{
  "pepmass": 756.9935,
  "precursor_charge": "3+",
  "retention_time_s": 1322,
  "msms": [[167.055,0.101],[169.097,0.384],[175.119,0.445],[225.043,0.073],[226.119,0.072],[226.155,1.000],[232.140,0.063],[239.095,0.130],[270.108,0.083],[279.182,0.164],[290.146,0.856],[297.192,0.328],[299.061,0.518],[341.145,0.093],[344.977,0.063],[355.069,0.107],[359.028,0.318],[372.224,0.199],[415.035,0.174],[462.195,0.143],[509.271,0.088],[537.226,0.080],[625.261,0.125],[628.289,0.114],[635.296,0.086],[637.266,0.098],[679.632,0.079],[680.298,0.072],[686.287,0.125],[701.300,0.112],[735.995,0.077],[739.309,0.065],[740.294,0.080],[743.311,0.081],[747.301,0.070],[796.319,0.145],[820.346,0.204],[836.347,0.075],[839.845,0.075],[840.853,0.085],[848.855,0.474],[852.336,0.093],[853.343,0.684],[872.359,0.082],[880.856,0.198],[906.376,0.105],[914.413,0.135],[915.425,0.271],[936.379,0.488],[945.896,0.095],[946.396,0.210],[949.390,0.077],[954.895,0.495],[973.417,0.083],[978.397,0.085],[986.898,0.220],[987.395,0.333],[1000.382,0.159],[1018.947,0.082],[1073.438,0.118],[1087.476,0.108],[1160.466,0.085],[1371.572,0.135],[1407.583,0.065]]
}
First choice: APKPDGPGGGPGGSHM[+15.9949]GGNYGDDR 0.99
Modifications: oxidation on M16 | Error: -1.2 ppm | Bonds covered: 12 of 23 | Precursor neutral mass: 2267.959 Da
Interpreted peaks: 290.15 (y(2)), 853.34 (y(8)), 954.90 (y(21)-CH4SO++), 936.38 (y(9)-CH4SO), 848.86 (y(19)-CH4SO++), 175.12 (y(1)), 169.10 (b(2)), 987.40 (y(21)++ 13C), 297.19 (b(3)), 986.90 (y(21)++), 820.35 (y(18)-CH4SO++), 880.86 (y(19)++), 279.18 (b(3)-H2O), 1000.38 (y(9)), 796.32 (y(7)), 462.20 (y(4)), 1371.57 (y(14)-CH4SO), 625.26 (y(5)), 1073.44 (y(10)-CH4SO), 852.34 (y(18)++), 509.27 (b(5)), 635.30 (b(15)++), 1160.47 (y(11)-CH4SO), 270.11 (int. PDG), 739.31 (y(6))

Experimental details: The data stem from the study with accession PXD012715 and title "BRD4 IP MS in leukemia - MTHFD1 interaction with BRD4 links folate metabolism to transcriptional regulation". Taxonomy: Homo sapiens. Sample conditions: material: nuclear extract of leukemia cells; treatment: IgG control pull-down; extract: BRD4 immunopurification, on-bead digest. Enzyme: trypsin. Fragmentation: HCD; instrument: Q Exactive.